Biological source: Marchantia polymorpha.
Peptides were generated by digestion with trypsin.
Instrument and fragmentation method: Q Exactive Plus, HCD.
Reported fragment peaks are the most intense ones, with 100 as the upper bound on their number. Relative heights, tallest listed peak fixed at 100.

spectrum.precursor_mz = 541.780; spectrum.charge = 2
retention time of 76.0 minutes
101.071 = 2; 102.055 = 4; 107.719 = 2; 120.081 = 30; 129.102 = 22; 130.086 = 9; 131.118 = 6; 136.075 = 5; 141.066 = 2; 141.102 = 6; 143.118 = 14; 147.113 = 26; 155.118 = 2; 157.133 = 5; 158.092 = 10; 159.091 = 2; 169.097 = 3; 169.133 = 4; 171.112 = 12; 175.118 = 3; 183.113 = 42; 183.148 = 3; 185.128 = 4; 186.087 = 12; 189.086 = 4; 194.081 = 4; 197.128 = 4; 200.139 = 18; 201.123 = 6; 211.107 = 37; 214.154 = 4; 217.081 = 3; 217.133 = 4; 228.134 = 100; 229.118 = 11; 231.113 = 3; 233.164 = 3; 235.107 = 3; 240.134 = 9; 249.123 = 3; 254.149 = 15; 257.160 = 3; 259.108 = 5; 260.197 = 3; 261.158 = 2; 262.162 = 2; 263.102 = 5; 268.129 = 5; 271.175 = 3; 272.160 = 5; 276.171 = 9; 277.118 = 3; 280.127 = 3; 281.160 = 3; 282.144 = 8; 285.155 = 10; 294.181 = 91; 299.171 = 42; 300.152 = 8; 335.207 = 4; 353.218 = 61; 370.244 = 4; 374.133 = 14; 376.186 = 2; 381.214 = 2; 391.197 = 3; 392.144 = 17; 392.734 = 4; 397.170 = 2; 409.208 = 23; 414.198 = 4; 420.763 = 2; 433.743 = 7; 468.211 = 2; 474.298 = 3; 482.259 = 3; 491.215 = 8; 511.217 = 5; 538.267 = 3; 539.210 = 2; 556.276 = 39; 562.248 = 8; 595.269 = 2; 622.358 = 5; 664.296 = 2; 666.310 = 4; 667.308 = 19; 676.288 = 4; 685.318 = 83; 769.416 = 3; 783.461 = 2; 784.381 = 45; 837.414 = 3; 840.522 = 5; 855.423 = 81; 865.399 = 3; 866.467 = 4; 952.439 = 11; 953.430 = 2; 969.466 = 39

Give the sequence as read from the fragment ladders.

The precursor ion (m/z 541.780, charge 2+) has a neutral mass of 1081.545 Da.

From a start of water plus a proton (19.018), the y ions read from the C-terminal end:
y1 147.113: +128.095 = K
y2 294.181: +147.068 = F
y3 409.208: +115.027 = D
y4 556.276: +147.068 = F
y5 685.318: +129.042 = E
y6 784.381: +99.063 = V
y7 855.423: +71.042 = A
y8 969.466: +114.043 = N
Last y ion to whole peptide (MH+): 113.09 = L/I

b ladder (N-terminus first), start = proton (1.007):
b2 228.134: +227.127 = maybe A + R, or L/I + N, or Q + V; order not shown
b3 299.171: +71.037 = A

Result: LNAVEFDFK, 1081.544 Da (calculated). The mass differences alone cannot distinguish L from I.

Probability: 99%
Peaks accounted for: 102.055: immonium E, 120.081: immonium F, 129.102: y1-H2O, 130.086: y1-NH3, 143.118: AV-CO internal, 147.113: y1, 158.092: NA-CO internal, 171.112: AV internal, 186.087: NA internal, 200.139: a2, 201.123: VE-CO internal, 211.107: b2-NH3, 228.134: b2, 229.118: VE internal, 235.107: FD-CO internal, 249.123: EF-CO internal, 259.108: EF-H2O internal, 263.102: FD internal, 271.175: a3, 276.171: y2-H2O, 277.118: EF internal, 281.160: b3-H2O, 282.144: b3-NH3, 285.155: NAV internal, 294.181: y2, 299.171: b3, 374.133: EFD-H2O internal, 376.186: VEF internal, 381.214: b4-NH3, 391.197: y3-H2O, 392.144: EFD internal, 409.208: y3, 414.198: NAVE internal, 491.215: VEFD internal, 538.267: y4-H2O, 539.210: EFDF internal, 556.276: y4, 667.308: y5-H2O, 685.318: y5, 784.381: y6, 837.414: y7-H2O, 855.423: y7, 952.439: y8-NH3, 969.466: y8